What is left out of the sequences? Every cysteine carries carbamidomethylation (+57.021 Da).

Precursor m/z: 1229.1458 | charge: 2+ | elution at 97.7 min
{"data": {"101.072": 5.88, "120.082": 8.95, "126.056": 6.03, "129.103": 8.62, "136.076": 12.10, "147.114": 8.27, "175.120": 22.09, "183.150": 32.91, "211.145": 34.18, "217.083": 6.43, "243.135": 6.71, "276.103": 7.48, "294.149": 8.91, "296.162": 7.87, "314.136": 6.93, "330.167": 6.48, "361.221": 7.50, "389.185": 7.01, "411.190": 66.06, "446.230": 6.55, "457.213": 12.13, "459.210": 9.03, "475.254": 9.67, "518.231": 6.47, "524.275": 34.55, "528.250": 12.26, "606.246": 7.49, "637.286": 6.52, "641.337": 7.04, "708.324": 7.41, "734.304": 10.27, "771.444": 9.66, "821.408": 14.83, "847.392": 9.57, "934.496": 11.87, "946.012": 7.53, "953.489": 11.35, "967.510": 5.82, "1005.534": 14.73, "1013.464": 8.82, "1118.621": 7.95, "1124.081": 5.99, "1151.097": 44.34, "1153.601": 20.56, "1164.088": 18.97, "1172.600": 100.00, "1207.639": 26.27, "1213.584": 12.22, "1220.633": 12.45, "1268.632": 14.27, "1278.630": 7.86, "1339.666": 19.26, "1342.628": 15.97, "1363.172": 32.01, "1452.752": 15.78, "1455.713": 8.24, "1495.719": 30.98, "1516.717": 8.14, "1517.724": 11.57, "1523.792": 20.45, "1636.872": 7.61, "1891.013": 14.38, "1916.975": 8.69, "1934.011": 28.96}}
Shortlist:
#1 IPPTDPEALALADSLGSQ[+0.9840]YRSVR - 0.50
#2 IPPTDPEALALADSLGSQYR[+0.9840]SVR - 0.45
Same sequence; the site is what is uncertain.
From protein: Periplakin (PPL, O60437) | Position in protein: 452-474 | Organism: Homo sapiens | Neutral mass: 2456.277 Da
Assignments, assuming the first:
mz,ion
1172.600,y22²⁺
411.190,int PPTD
524.275,b5
211.145,b2
183.150,a2
1934.011,y18
175.120,y1
1153.601,y10
1523.792,y14
1339.666,y12
1164.088,y22-NH3²⁺
1452.752,y13
821.408,b8
1005.534,b10
1268.632,y11
1220.633,precursor-NH3²⁺
136.076,imm. Y
934.496,b9
953.489,y8
1916.975,y18-NH3
1118.621,b11
296.162,int PPT
1636.872,y15
361.221,y3
314.136,int PTD
637.286,int PPTDPE
217.083,int TD
1124.081,y21²⁺
967.510,y18²⁺

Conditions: Sample organism: Homo sapiens. Sample conditions: material: saliva; clinical group: healthy; fraction: 5. Fragmentation technique: HCD.